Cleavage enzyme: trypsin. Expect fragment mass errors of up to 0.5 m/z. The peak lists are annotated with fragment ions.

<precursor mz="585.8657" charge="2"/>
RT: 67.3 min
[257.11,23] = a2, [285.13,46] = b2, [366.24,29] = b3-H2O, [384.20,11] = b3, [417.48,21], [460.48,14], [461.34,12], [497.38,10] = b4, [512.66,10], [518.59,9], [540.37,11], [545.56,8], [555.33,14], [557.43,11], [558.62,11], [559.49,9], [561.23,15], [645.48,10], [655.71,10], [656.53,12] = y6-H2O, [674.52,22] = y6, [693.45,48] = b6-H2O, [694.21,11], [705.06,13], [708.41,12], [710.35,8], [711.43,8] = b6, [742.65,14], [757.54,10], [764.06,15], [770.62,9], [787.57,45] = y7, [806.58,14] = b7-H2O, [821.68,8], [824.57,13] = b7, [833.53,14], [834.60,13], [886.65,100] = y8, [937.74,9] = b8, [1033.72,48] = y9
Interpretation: HFVLLTLLSK - 99%
Mass error: -0.3 ppm; Bonds covered: 7 of 9; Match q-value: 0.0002; Observed mass: 1169.717 Da